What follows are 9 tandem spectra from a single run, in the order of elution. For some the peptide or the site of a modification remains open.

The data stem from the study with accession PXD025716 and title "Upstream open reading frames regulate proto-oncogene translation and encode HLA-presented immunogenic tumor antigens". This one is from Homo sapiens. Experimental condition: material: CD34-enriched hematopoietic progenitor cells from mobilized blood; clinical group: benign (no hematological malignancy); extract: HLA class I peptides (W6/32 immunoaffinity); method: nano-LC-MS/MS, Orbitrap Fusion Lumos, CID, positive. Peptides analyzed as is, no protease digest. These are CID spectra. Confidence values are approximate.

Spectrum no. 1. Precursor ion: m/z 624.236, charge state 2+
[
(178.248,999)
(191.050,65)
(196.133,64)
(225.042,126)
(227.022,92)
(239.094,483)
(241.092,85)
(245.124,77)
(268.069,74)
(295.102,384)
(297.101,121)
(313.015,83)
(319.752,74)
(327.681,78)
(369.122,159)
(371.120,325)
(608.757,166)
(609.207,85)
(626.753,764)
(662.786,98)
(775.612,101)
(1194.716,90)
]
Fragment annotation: -
Assignment: unassigned

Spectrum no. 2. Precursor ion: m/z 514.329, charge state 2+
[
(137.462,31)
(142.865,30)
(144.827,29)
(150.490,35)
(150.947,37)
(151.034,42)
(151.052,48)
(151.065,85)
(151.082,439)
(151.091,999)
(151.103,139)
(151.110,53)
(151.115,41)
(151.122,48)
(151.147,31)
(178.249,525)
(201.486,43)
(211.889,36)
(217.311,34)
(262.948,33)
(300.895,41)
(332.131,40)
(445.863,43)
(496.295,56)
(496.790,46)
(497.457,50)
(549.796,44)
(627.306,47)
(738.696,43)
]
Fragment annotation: -
Assignment: unknown

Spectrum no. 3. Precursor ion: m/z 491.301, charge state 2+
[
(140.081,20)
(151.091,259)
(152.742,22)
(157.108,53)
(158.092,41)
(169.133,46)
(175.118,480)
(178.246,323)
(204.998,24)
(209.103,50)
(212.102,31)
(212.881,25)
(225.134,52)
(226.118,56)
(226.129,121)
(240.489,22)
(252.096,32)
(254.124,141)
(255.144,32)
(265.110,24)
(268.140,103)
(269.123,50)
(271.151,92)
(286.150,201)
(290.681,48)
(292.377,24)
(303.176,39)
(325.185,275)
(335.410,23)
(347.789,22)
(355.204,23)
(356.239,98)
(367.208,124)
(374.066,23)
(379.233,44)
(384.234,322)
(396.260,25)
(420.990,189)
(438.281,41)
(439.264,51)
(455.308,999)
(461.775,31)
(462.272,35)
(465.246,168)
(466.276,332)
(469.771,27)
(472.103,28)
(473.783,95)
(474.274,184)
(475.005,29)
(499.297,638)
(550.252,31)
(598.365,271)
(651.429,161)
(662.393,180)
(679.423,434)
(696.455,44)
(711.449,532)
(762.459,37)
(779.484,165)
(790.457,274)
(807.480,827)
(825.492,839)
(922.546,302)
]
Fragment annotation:
  157.108 y1-H2O
  158.092 y1-NH3
  175.118 y1
  254.124 b2-NH3
  271.151 b2
  286.150 y2-NH3
  290.681 b5 2+
  303.176 y2
  325.185 internal PVQ
  356.239 a3
  367.208 b3-NH3
  384.234 b3
  466.276 b4-NH3
  499.297 y4
  598.365 y5
  651.429 a6
  662.393 b6-NH3
  679.423 b6
  711.449 y6
  779.484 a7
  790.457 b7-NH3
  807.480 b7
  825.492 y7
Assignment: RNLVPVQR (98%)
PTMs: none
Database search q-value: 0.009
Residues whose order the peaks leave open: none

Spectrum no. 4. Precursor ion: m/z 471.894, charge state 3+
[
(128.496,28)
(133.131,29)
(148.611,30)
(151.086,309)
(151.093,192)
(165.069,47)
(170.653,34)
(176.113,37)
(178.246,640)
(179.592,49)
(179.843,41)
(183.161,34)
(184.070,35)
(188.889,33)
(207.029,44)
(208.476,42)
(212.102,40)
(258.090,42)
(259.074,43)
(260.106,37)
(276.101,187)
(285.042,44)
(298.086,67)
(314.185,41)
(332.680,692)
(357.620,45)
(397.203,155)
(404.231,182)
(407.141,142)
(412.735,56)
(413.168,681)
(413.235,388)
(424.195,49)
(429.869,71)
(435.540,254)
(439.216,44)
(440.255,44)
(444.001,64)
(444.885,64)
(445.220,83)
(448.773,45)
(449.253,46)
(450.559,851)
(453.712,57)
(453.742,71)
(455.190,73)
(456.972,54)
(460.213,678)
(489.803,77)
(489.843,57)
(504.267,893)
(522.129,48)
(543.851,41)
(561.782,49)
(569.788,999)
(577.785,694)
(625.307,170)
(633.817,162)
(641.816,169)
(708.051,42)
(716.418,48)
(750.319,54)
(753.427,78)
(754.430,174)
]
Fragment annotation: -
Assignment: no reliable match

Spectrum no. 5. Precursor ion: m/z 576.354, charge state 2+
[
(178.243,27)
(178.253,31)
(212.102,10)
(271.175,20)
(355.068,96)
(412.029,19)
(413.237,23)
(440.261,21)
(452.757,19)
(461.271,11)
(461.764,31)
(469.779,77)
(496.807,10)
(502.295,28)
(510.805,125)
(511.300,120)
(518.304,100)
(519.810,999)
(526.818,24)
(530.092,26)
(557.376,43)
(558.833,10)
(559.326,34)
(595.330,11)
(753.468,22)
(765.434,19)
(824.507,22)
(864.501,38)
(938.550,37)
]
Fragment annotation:
  271.175 y2-NH3
  469.779 y9-NH3 2+
  502.295 b10-NH3 2+
  510.805 b10 2+
  518.304 y10-NH3 2+
  526.818 y10 2+
  557.376 y5
  595.330 b6
  753.468 y7-NH3
  765.434 b8
  824.507 y8-NH3
  864.501 b9
  938.550 y9-NH3
Assignment: VPNAGRGLVRL (90%)
PTMs: none
Residues whose order the peaks leave open: P2-R6, G7-L8

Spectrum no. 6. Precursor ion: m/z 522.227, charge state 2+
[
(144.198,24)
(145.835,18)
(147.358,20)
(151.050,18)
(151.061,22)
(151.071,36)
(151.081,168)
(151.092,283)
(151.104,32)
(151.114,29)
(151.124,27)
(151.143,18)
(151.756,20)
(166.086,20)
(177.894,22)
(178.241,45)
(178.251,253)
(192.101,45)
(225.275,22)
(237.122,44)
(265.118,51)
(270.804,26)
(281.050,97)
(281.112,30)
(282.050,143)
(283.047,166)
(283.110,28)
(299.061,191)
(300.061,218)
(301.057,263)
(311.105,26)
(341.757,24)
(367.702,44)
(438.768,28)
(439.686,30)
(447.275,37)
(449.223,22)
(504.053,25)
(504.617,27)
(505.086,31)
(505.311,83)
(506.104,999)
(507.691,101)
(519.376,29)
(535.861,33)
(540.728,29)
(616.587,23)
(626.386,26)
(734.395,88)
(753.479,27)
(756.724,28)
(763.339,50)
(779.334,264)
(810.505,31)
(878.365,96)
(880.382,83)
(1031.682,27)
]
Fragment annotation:
  166.086 y1
  237.122 a2
  265.118 b2
  281.112 y2
  439.686 b7 2+
  763.339 b6
  779.334 y6
  878.365 b7
  880.382 y7
Assignment: YTDFHVDF (65%); alternatively other (35%)

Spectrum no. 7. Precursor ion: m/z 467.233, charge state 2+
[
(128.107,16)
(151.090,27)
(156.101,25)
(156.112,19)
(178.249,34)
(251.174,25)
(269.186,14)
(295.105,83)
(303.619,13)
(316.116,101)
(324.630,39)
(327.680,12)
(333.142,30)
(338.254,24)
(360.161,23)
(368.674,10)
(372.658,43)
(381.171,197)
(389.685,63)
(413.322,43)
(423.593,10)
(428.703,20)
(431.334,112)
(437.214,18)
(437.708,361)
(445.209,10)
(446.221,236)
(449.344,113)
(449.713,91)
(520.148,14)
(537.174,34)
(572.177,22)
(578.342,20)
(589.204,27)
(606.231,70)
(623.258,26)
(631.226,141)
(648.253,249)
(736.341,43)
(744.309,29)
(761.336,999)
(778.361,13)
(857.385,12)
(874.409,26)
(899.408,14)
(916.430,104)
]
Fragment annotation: -
Assignment: no reliable match

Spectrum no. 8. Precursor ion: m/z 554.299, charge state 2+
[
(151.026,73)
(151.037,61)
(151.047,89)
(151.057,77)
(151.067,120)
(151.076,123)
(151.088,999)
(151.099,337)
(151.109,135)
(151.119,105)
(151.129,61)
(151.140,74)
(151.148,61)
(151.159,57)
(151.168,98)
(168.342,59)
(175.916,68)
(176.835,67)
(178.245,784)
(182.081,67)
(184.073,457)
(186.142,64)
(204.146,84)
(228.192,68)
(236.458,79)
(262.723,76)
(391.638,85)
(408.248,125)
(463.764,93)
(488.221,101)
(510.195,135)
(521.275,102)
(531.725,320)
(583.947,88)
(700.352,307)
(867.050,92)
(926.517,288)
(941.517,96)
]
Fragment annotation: -
Assignment: no peptide assigned

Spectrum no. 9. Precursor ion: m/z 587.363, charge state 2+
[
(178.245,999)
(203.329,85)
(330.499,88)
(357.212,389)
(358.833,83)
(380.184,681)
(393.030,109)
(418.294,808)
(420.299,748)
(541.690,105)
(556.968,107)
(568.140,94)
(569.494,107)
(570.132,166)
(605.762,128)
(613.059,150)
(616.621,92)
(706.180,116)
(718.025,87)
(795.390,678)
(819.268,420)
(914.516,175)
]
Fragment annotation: -
Assignment: none found